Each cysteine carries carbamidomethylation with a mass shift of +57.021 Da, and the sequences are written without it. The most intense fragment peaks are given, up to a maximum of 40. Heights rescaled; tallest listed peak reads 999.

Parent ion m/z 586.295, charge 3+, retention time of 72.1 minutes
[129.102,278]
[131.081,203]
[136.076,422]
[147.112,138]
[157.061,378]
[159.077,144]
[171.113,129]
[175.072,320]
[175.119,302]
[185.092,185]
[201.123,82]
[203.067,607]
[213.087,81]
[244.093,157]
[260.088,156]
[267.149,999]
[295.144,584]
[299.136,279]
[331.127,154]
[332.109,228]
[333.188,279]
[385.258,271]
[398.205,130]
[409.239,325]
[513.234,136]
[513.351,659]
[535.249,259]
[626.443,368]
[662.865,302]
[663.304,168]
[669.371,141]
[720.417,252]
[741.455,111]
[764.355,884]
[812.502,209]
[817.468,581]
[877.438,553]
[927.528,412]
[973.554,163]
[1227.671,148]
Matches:
#1 SDETPSNVDADIPLRK 99%
PTMs: none; Molecular formula: C73H121N21O29; Cleavages seen: 9 of 15; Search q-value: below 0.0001; From protein: Cytochrome b5 heme-binding domain-containing protein (LOC100791779, I1LDS8); Location: 213-228; Protein's organism: Glycine max; Residues whose order the peaks leave open: S1-D2, S6-V8, D11-I12, P13-R15
Peaks accounted for:
147.112  y1 +K
513.351  y4 +PLR
741.455  y6 +DI
812.502  y7 +A
927.528  y8 +D
1227.671  y11 +SNV
662.865  y12^2 +P
203.067  b2 +SD
332.109  b3 +E
129.102  y1-18
175.072  a2
299.136  internal PSN
398.205  internal PSNV
513.234  internal PSNVD

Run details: This one is from Glycine max. Peptides were generated by digestion with trypsin. Recorded on Q Exactive HF.